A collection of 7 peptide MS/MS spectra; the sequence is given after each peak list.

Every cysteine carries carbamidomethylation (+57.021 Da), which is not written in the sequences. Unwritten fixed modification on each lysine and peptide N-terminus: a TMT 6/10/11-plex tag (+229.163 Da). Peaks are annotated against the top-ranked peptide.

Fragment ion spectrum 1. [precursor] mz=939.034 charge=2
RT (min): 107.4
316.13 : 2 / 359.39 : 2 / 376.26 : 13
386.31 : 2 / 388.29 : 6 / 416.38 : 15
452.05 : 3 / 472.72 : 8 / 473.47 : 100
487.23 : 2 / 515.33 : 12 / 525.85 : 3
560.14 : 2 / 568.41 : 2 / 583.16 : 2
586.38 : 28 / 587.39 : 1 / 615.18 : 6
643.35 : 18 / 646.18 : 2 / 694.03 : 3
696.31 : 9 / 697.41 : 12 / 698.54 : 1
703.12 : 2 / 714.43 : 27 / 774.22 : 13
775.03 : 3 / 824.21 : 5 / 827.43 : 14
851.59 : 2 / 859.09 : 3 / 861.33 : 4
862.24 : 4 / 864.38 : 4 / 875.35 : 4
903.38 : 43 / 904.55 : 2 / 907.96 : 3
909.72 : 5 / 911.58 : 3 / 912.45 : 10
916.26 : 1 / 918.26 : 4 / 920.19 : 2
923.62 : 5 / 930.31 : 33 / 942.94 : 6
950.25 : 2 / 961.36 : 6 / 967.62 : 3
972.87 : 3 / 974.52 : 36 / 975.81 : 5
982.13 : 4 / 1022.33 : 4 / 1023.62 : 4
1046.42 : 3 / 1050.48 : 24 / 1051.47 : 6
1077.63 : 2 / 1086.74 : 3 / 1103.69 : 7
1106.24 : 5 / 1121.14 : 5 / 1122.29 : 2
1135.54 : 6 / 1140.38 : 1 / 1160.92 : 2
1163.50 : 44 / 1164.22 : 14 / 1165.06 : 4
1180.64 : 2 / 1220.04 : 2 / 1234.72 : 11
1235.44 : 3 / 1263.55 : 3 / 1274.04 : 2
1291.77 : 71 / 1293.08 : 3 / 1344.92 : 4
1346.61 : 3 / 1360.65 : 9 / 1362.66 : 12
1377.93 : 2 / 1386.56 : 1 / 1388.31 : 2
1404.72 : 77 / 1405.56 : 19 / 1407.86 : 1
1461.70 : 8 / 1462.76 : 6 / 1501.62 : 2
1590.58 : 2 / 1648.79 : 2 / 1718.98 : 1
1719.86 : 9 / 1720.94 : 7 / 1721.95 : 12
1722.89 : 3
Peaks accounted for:
| m/z | ion |
|---|---|
| 376.26 | y1 +K |
| 473.47 | y2 +P |
| 586.38 | y3 +L |
| 714.43 | y4 +Q |
| 827.43 | y5 +I |
| 974.52 | y6 +F |
| 1103.69 | y7 +E |
| 1234.72 | y8 +M |
| 1362.66 | y9 +Q |
| 1461.70 | y10 +V |
| 416.38 | b2 +GE |
| 515.33 | b3 +V |
| 643.35 | b4 +Q |
| 774.22 | b5 +M |
| 903.38 | b6 +E |
| 1050.48 | b7 +F |
| 1163.50 | b8 +I |
| 1291.77 | b9 +Q |
| 1404.72 | b10 +L |
| 696.31 | y4-18 |
| 697.41 | y4-17 |
| 1086.74 | y7-17 |
| 388.29 | a2 |
| 1135.54 | a8 |
| 930.31 | precursor-18^2 |
| 587.39 | y3 M+1 |
| 698.54 | y4-17 M+1 |
| 775.03 | b5 M+1 |
| 904.55 | b6 M+1 |
| 1051.47 | b7 M+1 |
| 1405.56 | b10 M+1 |
| 1462.76 | y10 M+1 |
Best hit: GEVQMEFIQLPK
Confidence in the match: 0.99
Runners-up: none

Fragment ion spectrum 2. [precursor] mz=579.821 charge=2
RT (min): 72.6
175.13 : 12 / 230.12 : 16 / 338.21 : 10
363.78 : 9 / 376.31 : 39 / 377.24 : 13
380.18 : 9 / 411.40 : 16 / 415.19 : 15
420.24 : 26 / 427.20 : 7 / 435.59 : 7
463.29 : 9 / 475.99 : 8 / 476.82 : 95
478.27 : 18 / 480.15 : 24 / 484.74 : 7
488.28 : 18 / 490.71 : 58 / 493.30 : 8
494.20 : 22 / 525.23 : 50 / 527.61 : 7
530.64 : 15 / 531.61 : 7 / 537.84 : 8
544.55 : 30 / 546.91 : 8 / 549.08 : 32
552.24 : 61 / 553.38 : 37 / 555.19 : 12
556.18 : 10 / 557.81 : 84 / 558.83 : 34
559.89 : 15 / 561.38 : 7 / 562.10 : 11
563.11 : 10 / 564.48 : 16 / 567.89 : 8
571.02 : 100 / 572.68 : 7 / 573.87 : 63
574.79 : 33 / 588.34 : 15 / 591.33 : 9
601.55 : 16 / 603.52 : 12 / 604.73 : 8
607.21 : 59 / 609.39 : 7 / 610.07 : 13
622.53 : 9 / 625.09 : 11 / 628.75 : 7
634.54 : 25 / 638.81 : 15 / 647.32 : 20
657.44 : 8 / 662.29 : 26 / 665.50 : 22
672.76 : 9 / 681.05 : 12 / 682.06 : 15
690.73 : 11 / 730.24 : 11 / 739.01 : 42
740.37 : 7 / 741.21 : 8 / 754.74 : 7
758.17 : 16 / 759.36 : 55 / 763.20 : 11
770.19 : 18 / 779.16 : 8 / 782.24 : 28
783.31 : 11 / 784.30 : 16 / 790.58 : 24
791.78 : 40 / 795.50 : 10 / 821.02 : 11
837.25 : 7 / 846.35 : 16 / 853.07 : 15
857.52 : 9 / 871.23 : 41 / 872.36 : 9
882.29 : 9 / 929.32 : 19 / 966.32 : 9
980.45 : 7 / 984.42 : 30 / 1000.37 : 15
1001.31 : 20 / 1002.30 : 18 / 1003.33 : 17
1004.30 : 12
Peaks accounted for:
| m/z | ion |
|---|---|
| 175.13 | y1 +R |
| 552.24 | y4 +YTL |
| 782.24 | y6 +TE |
| 478.27 | b2 +FT |
| 607.21 | b3 +E |
| 871.23 | b5 +YT |
| 984.42 | b6 +L |
| 571.02 | precursor-18^2 |
| 783.31 | y6 M+1 |
| 872.36 | b5 M+1 |
Best hit: FTEYTLR
Confidence in the match: 0.98
Runners-up: none

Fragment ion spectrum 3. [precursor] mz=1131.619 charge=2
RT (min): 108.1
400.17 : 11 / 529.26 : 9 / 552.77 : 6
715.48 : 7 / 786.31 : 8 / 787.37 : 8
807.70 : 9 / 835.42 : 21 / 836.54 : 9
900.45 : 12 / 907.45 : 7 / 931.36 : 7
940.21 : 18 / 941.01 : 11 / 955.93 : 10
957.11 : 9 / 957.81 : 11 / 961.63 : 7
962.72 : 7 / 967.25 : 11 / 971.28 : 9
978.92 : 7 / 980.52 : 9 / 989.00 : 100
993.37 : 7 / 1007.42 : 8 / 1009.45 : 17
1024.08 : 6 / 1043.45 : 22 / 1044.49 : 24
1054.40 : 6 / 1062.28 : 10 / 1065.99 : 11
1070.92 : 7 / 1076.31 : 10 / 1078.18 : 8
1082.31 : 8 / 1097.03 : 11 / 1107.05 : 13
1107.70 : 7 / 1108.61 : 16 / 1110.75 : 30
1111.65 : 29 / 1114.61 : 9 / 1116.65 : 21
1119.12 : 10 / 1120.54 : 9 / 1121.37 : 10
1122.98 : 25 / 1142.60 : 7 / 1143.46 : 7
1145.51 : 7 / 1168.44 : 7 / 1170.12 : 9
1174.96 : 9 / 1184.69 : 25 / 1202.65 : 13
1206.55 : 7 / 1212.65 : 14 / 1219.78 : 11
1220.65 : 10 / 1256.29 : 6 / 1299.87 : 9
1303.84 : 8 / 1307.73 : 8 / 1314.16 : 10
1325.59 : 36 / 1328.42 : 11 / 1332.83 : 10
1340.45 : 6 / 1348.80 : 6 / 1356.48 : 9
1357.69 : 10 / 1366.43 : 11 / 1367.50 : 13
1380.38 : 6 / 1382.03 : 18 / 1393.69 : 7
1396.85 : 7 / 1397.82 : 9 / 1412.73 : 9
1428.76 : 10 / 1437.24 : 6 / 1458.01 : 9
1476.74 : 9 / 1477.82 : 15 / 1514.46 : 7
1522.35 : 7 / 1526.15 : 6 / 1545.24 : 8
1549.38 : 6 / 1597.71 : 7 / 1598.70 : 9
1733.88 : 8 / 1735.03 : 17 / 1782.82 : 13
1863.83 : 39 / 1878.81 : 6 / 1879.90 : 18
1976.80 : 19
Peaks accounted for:
| m/z | ion |
|---|---|
| 400.17 | y3 +PQR |
| 529.26 | y4 +E |
| 715.48 | y6 +GE |
| 786.31 | y7 +A |
| 1043.45 | y10 +SGI |
| 1142.60 | y11 +V |
| 1356.48 | y13 +TL |
| 1597.71 | y16 +GIA |
| 1878.81 | y19 +PPS |
| 940.21 | y19^2 |
| 989.00 | y20^2 +P |
| 835.42 | b7 |
| 1007.42 | b9 +AT |
| 1120.54 | b10 +L |
| 1219.78 | b11 +V |
| 1476.74 | b14 +SGI |
| 1733.88 | b17 +AGE |
| 836.54 | b7 M+1 |
| 1220.65 | b11 M+1 |
Best hit: GPPPSGIATLVSGIAGEEPQR
Confidence in the match: 0.99
Runners-up: none

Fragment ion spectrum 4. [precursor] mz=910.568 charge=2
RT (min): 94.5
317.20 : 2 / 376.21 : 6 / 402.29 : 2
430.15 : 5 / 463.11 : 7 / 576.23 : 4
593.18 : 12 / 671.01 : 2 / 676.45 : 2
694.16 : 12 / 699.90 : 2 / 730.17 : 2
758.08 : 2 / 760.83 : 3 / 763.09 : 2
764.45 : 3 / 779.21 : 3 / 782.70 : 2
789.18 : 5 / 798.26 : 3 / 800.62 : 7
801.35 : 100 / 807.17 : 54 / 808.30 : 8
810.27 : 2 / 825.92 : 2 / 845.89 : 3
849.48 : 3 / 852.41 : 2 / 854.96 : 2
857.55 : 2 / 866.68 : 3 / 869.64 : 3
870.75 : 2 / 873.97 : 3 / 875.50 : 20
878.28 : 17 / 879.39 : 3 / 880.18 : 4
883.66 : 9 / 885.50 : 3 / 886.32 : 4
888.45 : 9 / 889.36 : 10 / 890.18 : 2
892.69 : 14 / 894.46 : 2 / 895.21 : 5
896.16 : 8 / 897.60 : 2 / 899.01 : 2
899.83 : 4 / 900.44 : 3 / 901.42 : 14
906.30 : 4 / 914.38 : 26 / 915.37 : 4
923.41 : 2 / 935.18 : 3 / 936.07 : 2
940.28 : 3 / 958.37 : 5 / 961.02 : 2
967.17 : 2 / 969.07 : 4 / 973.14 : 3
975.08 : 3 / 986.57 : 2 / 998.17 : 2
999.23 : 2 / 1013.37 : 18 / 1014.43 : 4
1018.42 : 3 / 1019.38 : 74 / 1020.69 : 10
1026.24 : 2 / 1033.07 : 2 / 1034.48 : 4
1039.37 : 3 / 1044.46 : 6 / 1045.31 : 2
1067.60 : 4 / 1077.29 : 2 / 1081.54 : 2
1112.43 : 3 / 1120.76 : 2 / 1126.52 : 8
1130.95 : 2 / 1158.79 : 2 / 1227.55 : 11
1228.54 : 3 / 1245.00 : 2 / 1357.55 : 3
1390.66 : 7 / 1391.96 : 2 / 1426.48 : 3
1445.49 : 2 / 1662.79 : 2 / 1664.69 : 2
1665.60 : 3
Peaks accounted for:
| m/z | ion |
|---|---|
| 376.21 | y1 +K |
| 463.11 | y2 +S |
| 576.23 | y3 +I |
| 801.35 | y5 +PQ |
| 914.38 | y6 +L |
| 1013.37 | y7 +V |
| 1126.52 | y8 +L |
| 1227.55 | y9 +T |
| 1390.66 | y10 +Y |
| 430.15 | b2 +SL |
| 593.18 | b3 +Y |
| 694.16 | b4 +T |
| 807.17 | b5 +L |
| 906.30 | b6 +V |
| 1019.38 | b7 +L |
| 1357.55 | b10 +PQI |
| 789.18 | b5-18 |
| 888.45 | b6-18 |
| 889.36 | b6-17 |
| 779.21 | a5 |
| 878.28 | a6 |
| 901.42 | precursor-18^2 |
| 808.30 | b5 M+1 |
| 890.18 | b6-17 M+1 |
| 915.37 | y6 M+1 |
| 1014.43 | y7 M+1 |
| 1228.54 | y9 M+1 |
Best hit: SLYTLVLPQISK
Confidence in the match: 0.99
Runners-up: none

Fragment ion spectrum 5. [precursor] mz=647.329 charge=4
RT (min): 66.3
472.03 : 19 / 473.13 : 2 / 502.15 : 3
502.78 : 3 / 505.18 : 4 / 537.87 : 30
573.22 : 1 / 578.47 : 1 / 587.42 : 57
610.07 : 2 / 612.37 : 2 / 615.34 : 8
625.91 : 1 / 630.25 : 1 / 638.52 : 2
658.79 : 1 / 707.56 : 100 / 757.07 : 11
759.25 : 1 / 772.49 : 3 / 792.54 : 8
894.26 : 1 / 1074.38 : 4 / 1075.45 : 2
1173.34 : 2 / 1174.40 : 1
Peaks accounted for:
| m/z | ion |
|---|---|
| 707.56 | y10^2 |
| 472.03 | y10^3 |
| 757.07 | y11^2 +V |
| 505.18 | y11^3 |
| 502.15 | b7^2 |
| 1074.38 | b8 +A |
| 537.87 | b8^2 |
| 1173.34 | b9 +V |
| 587.42 | b9^2 |
| 1075.45 | b8 M+1 |
| 1174.40 | b9 M+1 |
Best hit: GDVEEDEAVPDSEQDIKPR
Confidence in the match: 0.90
Runners-up: none

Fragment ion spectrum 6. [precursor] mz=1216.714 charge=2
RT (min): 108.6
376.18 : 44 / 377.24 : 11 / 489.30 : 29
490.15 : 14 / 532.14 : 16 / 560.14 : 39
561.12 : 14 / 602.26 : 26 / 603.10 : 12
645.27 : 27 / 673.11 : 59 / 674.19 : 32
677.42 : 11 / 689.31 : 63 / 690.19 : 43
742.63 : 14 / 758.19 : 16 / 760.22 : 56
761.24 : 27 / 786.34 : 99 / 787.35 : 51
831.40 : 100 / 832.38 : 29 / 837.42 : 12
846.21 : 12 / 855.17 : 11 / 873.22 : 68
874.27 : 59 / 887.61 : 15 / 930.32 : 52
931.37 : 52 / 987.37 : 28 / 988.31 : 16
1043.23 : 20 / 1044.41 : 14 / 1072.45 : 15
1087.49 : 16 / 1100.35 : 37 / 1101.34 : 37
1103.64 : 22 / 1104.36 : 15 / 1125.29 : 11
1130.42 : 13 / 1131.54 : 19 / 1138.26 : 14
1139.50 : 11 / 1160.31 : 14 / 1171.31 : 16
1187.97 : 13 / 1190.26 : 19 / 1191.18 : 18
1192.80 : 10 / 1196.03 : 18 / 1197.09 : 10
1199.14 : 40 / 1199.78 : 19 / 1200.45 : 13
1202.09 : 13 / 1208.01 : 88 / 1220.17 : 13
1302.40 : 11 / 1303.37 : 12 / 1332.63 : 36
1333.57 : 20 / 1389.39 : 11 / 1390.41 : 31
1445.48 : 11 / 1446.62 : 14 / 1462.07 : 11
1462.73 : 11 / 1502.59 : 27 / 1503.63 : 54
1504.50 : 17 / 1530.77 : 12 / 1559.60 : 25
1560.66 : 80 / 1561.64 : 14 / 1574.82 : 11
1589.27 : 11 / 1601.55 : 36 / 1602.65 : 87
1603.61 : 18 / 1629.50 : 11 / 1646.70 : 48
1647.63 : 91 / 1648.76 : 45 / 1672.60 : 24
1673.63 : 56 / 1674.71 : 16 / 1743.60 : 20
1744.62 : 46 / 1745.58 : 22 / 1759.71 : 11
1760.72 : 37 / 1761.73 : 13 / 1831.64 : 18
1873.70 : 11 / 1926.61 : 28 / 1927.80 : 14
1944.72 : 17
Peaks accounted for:
| m/z | ion |
|---|---|
| 376.18 | y1 +K |
| 489.30 | y2 +L |
| 602.26 | y3 +L |
| 689.31 | y4 +S |
| 760.22 | y5 +A |
| 831.40 | y6 +A |
| 1130.42 | y9 +SLV |
| 1332.63 | y11 +DS |
| 1445.48 | y12 +L |
| 1559.60 | y14 +GG |
| 1646.70 | y15 +S |
| 1759.71 | y16 +L |
| 560.14 | b3 +IGC |
| 673.11 | b4 +L |
| 786.34 | b5 +L |
| 873.22 | b6 +S |
| 987.37 | b8 +GG |
| 1100.35 | b9 +L |
| 1302.40 | b11 +DS |
| 1389.39 | b12 +S |
| 1601.55 | b14 +LV |
| 1672.60 | b15 +A |
| 1743.60 | b16 +A |
| 1200.45 | y10-17 |
| 855.17 | b6-18 |
| 532.14 | a3 |
| 645.27 | a4 |
| 758.19 | a5 |
| 1072.45 | a9 |
| 930.32 | b7 or y7 |
| 1502.59 | b13 or y13 |
| 377.24 | y1 M+1 |
| 561.12 | b3 M+1 |
| 603.10 | y3 M+1 |
| 674.19 | b4 M+1 |
| 761.24 | y5 M+1 |
| 787.35 | b5 M+1 |
| 832.38 | y6 M+1 |
| 988.31 | b8 M+1 |
| 1333.57 | y11 M+1 |
Best hit: IGCLLSGGLDSSLVAASLLK
Confidence in the match: 0.99
Runners-up: none

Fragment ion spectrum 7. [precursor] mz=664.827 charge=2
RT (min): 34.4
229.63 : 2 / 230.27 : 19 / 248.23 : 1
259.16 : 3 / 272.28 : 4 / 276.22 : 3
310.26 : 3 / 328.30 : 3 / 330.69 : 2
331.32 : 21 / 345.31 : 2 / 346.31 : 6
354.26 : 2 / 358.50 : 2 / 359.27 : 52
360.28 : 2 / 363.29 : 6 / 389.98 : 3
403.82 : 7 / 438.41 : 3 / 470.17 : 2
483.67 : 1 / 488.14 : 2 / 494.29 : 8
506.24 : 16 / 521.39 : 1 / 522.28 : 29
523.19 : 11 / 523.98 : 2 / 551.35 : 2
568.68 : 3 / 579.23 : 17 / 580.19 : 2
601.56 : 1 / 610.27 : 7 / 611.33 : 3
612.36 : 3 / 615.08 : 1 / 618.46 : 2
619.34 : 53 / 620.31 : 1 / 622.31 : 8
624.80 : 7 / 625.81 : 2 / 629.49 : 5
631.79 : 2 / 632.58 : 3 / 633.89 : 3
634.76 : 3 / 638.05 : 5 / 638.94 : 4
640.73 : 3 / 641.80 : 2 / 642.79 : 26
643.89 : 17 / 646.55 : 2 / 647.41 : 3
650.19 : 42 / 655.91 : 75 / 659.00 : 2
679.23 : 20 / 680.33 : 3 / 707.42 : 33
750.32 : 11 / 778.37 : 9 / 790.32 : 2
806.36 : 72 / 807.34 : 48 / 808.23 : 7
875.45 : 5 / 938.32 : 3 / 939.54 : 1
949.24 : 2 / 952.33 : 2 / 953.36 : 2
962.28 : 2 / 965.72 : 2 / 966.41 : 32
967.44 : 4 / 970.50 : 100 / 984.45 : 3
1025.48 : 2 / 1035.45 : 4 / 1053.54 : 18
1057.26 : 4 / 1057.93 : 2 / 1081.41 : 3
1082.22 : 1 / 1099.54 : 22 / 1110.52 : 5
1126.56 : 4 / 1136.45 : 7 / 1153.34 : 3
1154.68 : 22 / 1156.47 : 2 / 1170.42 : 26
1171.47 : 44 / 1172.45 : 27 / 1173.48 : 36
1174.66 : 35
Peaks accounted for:
| m/z | ion |
|---|---|
| 276.22 | y2 +TR |
| 363.29 | y3 +S |
| 622.31 | y5 +VC |
| 679.23 | y6 +G |
| 750.32 | y7 +A |
| 807.34 | y8 +G |
| 970.50 | y9 +Y |
| 359.27 | b1 +E |
| 522.28 | b2 +Y |
| 579.23 | b3 +G |
| 650.19 | b4 +A |
| 707.42 | b5 +G |
| 806.36 | b6 +V |
| 966.41 | b7 +C |
| 1053.54 | b8 +S |
| 1154.68 | b9 +T |
| 259.16 | y2-17 |
| 506.24 | y4-17 |
| 790.32 | y8-17 |
| 953.36 | y9-17 |
| 1035.45 | b8-18 |
| 1136.45 | b9-18 |
| 494.29 | a2 |
| 551.35 | a3 |
| 778.37 | a6 |
| 1025.48 | a8 |
| 1126.56 | a9 |
| 331.32 | a1 or y6-18^2 |
| 655.91 | precursor-18^2 |
| 360.28 | b1 M+1 |
| 580.19 | b3 M+1 |
| 680.33 | y6 M+1 |
| 808.23 | y8 M+1 |
| 967.44 | b7 M+1 |
Best hit: EYGAGVCSTR
Confidence in the match: 0.99
Runners-up: none

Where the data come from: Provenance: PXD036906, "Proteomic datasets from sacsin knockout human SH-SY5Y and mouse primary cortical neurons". Sample source (organism): Mus musculus. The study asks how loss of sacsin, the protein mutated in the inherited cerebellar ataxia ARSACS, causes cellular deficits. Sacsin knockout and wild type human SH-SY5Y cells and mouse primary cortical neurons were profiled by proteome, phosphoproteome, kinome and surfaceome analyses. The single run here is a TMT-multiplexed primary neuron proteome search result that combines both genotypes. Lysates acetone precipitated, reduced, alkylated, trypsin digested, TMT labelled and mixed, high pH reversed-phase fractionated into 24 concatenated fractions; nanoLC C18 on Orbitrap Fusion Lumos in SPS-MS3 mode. Protein digestion was performed with trypsin. Ions fragmented via CID. Fragment masses are of low resolution, good to about 0.5 m/z.